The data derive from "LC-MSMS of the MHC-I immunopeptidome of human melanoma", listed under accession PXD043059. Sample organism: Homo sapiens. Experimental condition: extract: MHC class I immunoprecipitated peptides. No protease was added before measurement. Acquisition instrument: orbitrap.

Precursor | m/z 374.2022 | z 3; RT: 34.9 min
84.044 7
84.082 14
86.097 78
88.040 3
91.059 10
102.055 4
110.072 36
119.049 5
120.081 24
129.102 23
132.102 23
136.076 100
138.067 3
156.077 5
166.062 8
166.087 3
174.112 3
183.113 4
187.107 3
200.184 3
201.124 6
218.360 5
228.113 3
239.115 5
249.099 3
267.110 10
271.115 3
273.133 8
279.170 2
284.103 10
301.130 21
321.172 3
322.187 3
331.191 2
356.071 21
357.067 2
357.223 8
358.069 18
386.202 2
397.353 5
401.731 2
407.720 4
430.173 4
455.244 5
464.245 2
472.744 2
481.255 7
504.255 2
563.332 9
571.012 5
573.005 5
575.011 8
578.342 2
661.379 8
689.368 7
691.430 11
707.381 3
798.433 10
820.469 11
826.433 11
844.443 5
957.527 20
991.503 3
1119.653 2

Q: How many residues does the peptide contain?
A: It has 9 residues.

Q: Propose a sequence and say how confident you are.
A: YHEKGRAFL
ID confidence: very strong

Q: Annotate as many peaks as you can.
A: immonium E-H2O at 84.04, immonium K-NH3 at 84.08, immonium L/I at 86.10, immonium E at 102.06, immonium H at 110.07, immonium F at 120.08, y1 at 132.10, immonium Y at 136.08, internal HE-CO at 239.12, internal HE-H2O at 249.10, internal HE at 267.11, a2 at 273.13, y2 at 279.17, b2 at 301.13, b6 2+ at 386.20, y7-H2O 2+ at 401.73, b3 at 430.17, y5 at 563.33, y6 at 691.43, y7 at 820.47, y8 at 957.53

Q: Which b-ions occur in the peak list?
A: b2, b3 and b6.

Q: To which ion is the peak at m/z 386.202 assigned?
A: At m/z 386.202: b6 2+, corresponding to the first 6 residues (YHEKGR), charge 2+.